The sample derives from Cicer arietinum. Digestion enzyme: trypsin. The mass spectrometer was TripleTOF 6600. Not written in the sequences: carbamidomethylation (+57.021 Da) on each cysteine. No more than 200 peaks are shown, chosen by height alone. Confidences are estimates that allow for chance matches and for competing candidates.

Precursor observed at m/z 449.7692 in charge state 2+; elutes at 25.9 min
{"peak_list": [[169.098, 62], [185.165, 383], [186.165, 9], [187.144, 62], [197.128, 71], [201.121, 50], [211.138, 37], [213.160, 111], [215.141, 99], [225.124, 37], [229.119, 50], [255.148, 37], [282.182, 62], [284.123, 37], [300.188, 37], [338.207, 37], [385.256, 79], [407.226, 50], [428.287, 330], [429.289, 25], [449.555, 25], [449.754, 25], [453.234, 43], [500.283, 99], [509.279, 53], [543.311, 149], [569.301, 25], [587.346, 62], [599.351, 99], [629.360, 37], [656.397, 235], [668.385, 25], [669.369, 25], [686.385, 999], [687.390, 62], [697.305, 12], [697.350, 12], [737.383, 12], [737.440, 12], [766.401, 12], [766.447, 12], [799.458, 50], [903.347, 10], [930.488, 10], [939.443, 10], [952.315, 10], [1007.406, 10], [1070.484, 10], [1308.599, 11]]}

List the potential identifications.
VISVDIPR
Reliability: near certain, 99%
Other contenders: -

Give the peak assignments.
* 185.165 = a2
* 186.165 = a2+i
* 201.121 = int IS
* 213.160 = b2
* 229.119 = int DI
* 255.148 = y2-NH3
* 282.182 = b3-H2O
* 300.188 = b3
* 385.256 = y3
* 500.283 = y4
* 599.351 = y5
* 686.385 = y6
* 687.390 = y6+i

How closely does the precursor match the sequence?
m/z (calc) = 449.7715; error = -5.0 ppm.

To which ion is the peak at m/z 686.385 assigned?
Identity of m/z 686.385: y6 - the last 6 residues (SVDIPR), charge 1+.